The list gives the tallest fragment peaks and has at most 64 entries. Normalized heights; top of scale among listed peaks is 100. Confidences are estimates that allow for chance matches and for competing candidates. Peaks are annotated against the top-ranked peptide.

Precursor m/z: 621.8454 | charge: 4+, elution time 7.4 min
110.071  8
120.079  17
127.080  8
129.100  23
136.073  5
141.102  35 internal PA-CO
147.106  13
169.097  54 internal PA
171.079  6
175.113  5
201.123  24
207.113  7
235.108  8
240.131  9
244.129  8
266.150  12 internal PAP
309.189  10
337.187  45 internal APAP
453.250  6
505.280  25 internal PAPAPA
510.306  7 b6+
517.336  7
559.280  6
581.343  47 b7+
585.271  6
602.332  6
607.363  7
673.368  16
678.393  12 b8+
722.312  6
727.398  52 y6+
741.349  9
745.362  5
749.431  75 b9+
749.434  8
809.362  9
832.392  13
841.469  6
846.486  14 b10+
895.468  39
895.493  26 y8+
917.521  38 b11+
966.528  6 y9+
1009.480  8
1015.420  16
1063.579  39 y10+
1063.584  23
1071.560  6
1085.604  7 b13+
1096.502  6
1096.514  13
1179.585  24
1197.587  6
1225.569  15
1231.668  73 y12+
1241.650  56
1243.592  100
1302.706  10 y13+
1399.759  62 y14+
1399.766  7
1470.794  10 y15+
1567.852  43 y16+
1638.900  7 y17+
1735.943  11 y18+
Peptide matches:
1) KPAAAAAPAPAPAPAPAPAPAPPKEEK (confidence 99%)
Mods: none
Molecular formula: C114H182N30O32
Theoretical neutral mass: 2483.3536 Da
Share of listed intensity explained: 55%
Bonds covered: 14 of 26
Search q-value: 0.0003
Neutral mass: 2483.352 Da
Stretches of unproven order: K1-A6, P16-A17, P20-A21, P22-K27

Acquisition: Digest: trypsin.